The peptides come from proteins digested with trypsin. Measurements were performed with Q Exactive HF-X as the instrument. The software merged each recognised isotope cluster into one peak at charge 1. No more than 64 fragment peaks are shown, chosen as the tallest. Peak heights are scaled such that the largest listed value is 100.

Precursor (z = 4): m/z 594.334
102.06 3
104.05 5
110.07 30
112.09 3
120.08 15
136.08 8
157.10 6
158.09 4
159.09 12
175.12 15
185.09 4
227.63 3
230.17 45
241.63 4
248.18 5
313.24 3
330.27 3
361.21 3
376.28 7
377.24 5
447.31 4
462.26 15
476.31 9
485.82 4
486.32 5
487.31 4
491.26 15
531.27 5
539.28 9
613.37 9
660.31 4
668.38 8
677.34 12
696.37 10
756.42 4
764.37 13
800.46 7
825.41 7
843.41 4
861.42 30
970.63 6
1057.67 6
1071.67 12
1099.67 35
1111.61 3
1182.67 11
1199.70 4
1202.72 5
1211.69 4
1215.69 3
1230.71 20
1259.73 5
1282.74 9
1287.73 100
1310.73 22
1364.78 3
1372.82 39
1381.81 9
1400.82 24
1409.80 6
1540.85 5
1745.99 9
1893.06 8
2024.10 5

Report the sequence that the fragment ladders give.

The precursor at m/z 594.334, charge 4+, has a neutral mass of 2373.307 Da.

y series from the C-terminal end, starting value H2O + H+ (19.018):
y1 175.12: +156.10 = R
y? 491.26: +316.14 = a gap consistent with C(+57.02) + R
y? 677.34: +186.08 = W
y? 764.37: +87.03 = S
y? 861.42: +97.05 = P
Last y ion to whole peptide (MH+): 1512.89 = a gap (residues unknown)

From the N-terminus, the b series, with one proton (1.007) as its origin:
b1 377.24: +376.23 = F with the terminal +229.16
b2 476.31: +99.07 = V
b3 613.37: +137.06 = H
b4 970.63: +357.26 = K(+229.16)
b5 1099.67: +129.04 = E
b6 1230.71: +131.04 = M
b7 1287.73: +57.02 = G
b8 1400.82: +113.09 = L/I

Given the precursor mass, the b ion at 1400.82 and the y ion at 861.42 break bonds that are 113.08 apart: L/I

Reading, N- to C-terminus: [TMT6plex]-FVHK[TMT6plex]EMGLLPSW(316.14 Da)R (unresolved stretches are given as masses). Read L as L or I.

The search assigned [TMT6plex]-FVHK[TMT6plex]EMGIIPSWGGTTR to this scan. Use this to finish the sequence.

GGTT accounts for the 316.14 gap (calc. 316.138).
Total: 2373.303 Da calculated, 2373.307 Da from the precursor.

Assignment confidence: confident, 99%
Interpreted peaks: b7 (1287.73), intact tag (230.17), a8 (1372.82), b5 (1099.67), y8 (861.42), imm(H) (110.07), b8 (1400.82), b6 (1230.71), imm(F) (120.08), y1 (175.12), y5 (491.26), y7 (764.37), imm(W) (159.09), y6 (677.34), a5 (1071.67), b2 (476.31), b3 (613.37), b4 (970.63), int(PS-CO) (157.10), a6 (1202.72), b1 (377.24), a7 (1259.73), imm(M) (104.05), b4^2 13C (486.32), int(PS) (185.09), y8-H2O (843.41), int(K[TMT6plex]E) (487.31), b4^2 (485.82), y6-NH3 (660.31), y1-NH3 (158.09), imm(E) (102.06), imm(R-NH3) (112.09)